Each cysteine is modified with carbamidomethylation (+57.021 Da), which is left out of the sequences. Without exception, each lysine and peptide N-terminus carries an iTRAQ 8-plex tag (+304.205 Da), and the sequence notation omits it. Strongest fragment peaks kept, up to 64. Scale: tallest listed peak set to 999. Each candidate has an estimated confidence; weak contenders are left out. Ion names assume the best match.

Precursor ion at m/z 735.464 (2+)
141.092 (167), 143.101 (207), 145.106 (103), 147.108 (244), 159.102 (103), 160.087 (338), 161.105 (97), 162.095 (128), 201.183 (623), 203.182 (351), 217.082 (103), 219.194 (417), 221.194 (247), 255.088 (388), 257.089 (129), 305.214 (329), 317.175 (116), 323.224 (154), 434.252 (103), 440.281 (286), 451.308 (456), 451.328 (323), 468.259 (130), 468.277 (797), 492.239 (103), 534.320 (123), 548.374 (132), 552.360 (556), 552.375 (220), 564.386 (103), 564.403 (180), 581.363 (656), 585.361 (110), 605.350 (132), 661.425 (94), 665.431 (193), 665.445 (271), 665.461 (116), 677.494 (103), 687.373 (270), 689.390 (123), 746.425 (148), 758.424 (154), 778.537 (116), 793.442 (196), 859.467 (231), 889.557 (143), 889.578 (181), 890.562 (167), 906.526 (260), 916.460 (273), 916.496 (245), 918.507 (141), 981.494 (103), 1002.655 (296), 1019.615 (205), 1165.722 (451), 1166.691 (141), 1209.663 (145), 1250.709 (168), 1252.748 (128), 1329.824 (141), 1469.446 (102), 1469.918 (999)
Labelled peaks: 305.21 -> whole tag, 440.28 -> a1, 468.28 -> b1, 564.40 -> y2, 581.36 -> b2, 677.49 -> y3, 793.44 -> b4, 906.53 -> b5, 1002.66 -> y6, 1019.62 -> b6, 1469.92 -> precursor
Peptide call: YLPDIIK - 99%
PTMs: only the fixed ones; Chemical formula: C56[13C]14H116N14[15N]2O17; Theoretical neutral mass: 1468.9115 Da; Matched intensity: 29%; Backbone bonds with an ion: 5 of 6; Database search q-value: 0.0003; From protein: Protein phosphatase 1G (Ppm1g, Q61074); Location: 74-80; Observed mass: 1468.913 Da; Order taken from the database: P3-D4

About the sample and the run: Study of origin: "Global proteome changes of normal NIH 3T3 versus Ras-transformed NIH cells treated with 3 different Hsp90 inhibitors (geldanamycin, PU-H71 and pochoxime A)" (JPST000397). The sample under study is from Mus musculus. The proteins had been digested by trypsin. Run on TripleTOF 5600.